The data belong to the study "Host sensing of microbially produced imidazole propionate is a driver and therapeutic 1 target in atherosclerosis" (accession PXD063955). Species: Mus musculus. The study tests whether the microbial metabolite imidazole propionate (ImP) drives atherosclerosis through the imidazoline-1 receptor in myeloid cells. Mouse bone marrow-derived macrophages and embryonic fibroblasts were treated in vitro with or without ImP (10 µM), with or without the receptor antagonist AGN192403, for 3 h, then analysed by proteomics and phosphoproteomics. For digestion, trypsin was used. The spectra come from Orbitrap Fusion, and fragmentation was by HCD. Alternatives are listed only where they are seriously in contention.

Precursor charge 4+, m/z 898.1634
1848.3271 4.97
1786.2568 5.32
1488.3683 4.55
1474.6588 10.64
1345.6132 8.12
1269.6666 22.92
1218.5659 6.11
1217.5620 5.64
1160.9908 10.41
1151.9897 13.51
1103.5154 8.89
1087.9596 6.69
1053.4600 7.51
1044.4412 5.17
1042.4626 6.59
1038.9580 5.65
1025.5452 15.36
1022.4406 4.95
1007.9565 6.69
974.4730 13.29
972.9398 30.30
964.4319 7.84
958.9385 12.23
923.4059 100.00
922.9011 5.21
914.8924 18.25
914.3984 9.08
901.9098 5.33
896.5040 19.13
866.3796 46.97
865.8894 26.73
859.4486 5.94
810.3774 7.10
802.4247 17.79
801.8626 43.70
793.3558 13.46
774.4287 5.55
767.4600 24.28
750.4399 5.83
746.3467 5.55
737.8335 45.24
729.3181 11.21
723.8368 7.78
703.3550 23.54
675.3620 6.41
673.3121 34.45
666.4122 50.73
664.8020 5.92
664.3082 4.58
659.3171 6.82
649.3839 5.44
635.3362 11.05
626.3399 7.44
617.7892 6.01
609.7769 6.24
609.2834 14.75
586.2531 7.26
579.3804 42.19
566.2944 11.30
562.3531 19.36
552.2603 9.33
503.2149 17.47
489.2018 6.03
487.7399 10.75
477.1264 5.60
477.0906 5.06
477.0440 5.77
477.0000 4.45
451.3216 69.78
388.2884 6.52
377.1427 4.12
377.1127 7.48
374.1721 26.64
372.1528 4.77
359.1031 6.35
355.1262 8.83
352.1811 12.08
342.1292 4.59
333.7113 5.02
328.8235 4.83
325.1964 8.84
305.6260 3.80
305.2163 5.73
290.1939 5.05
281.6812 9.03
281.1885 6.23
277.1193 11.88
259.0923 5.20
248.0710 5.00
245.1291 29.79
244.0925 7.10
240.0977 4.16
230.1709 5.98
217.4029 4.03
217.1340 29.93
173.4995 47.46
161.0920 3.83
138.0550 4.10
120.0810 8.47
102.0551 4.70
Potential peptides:
  (+304.21)-TC(+57.02)HVGDENQEQQDVC(+57.02)SEPFEETSQK(+304.21) 0.99
Elemental formula: C135[13C]14H231N37[15N]4O57S2
Matched intensity: 77%
Bonds covered: 20 of 24
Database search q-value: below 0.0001
From protein: Elongation factor-like GTPase 1 (Efl1, Q8C0D5)
Measured neutral mass: 3588.624 Da
Order not fixed by the main ion series: T1-C2, C15-E17, P18-F19
Identified fragments:
b13^2 923.4059
y1 451.3216
y3 666.4122
b10^2 737.8335
b11^2 801.8626
y2 579.3804
b9^2 673.3121
b14^2 972.9398
int. PF-CO 217.1340
int. PF 245.1291
b12^2 865.8894
int. EPF 374.1721
y4 767.4600
b3 703.3550
y8 1269.6666
y2-NH3 562.3531
y5 896.5040
b13-NH3^2 914.8924
b4 802.4247
int. EPFE 503.2149
y6 1025.5452
b8^2 609.2834
b17-H2O^2 1151.9897
b11-NH3^2 793.3558
b6 974.4730
b3^2 352.1811
int. FE 277.1193
b2 566.2944
b10-NH3^2 729.3181
y8^2 635.3362
b6^2 487.7399
b10 1474.6588
b17^2 1160.9908
b7^2 552.2603
b13-H2O^2 914.3984
y2-NH3^2 281.6812
b7 1103.5154
y3-NH3^2 325.1964
imm(F) 120.0810
b9 1345.6132
b14-NH3^2 964.4319
int. C(+57.02)SE 377.1127
int. EN 244.0925
b16-NH3^2 1087.9596
a3 675.3620
int. C(+57.02)SE-H2O 359.1031
b8 isotope 1218.5659
b5 859.4486
b9-NH3^2 664.8020
y4-NH3 750.4399
whole tag 305.2163
b8 1217.5620
a4 774.4287
y3-NH3 649.3839
int. EE 259.0923
b15-NH3^2 1044.4412
y2^2 290.1939
y3^2 333.7113
int. C(+57.02)S 248.0710
int. ENQ 372.1528
imm(E) 102.0551
b9-H2O^2 664.3082